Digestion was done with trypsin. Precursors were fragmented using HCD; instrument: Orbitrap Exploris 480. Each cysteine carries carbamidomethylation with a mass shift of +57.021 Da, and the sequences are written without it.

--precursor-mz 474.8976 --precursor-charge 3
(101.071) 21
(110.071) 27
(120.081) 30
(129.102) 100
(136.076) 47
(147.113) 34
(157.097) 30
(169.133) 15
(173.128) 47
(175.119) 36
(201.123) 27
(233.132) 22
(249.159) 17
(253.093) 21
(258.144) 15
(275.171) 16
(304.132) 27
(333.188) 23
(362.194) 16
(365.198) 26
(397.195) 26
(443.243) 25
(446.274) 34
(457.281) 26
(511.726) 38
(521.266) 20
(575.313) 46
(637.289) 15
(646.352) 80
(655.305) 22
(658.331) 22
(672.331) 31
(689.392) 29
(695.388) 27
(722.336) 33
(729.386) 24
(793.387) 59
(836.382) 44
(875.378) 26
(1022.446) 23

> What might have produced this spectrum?
ISTVFGCHTSASR
Confidence in the match: firm

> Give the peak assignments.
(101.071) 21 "unknown"
(110.071) 27 "imm H"
(120.081) 30 "imm F"
(129.102) 100 "unknown"
(136.076) 47 "unknown"
(147.113) 34 "unknown"
(157.097) 30 "unknown"
(169.133) 15 "unknown"
(173.128) 47 "a2"
(175.119) 36 "y1"
(201.123) 27 "b2"
(233.132) 22 "unknown"
(249.159) 17 "unknown"
(253.093) 21 "unknown"
(258.144) 15 "unknown"
(275.171) 16 "unknown"
(304.132) 27 "unknown"
(333.188) 23 "y3"
(362.194) 16 "unknown"
(365.198) 26 "unknown"
(397.195) 26 "unknown"
(443.243) 25 "unknown"
(446.274) 34 "unknown"
(457.281) 26 "unknown"
(511.726) 38 "y9++"
(521.266) 20 "y5"
(575.313) 46 "unknown"
(637.289) 15 "unknown"
(646.352) 80 "unknown"
(655.305) 22 "y12++"
(658.331) 22 "y6"
(672.331) 31 "unknown"
(689.392) 29 "unknown"
(695.388) 27 "unknown"
(722.336) 33 "unknown"
(729.386) 24 "unknown"
(793.387) 59 "unknown"
(836.382) 44 "unknown"
(875.378) 26 "y8"
(1022.446) 23 "y9"

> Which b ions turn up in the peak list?
b2.